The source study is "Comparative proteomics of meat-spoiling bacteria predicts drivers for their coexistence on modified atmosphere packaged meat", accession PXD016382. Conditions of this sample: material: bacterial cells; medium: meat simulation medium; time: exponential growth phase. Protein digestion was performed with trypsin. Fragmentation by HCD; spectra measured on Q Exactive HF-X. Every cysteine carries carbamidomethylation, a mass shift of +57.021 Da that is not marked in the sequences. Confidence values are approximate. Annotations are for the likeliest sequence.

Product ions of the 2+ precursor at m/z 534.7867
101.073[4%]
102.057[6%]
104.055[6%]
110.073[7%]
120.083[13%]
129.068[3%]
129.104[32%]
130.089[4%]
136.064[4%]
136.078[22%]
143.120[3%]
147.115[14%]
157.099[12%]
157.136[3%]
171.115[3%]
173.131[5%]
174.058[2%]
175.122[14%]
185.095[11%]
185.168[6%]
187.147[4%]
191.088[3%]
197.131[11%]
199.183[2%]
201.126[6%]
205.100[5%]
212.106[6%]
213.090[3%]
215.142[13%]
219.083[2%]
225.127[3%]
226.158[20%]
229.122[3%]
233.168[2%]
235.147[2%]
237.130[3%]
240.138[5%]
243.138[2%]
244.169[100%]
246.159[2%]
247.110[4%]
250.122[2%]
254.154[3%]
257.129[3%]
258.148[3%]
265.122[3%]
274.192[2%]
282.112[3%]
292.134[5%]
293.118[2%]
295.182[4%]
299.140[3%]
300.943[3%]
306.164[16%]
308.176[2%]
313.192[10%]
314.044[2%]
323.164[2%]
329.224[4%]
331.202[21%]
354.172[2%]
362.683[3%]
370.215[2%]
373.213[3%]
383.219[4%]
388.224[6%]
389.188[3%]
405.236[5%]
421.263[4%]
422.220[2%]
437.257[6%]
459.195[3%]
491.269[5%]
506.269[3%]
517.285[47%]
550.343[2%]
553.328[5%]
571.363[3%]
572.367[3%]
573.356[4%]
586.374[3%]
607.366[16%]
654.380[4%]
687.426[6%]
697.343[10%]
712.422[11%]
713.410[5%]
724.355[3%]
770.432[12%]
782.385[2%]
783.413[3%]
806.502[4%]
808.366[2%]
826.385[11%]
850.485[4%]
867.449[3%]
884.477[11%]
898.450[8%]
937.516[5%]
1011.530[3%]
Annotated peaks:
immonium Y: 136.078
a2: 157.099
y1: 175.122
b2: 185.095
y2: 274.192
b3-NH3: 282.112
b3: 299.140
y3: 437.257
y8 2+: 491.269
y4: 550.343
y5: 607.366
y6: 770.432
y7-NH3: 867.449
y7: 884.477
Top hit: SPNYGIYVR [99%]
Modifications: none
Elemental formula: C49H73N13O14
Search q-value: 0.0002
Residues the ladder does not order: none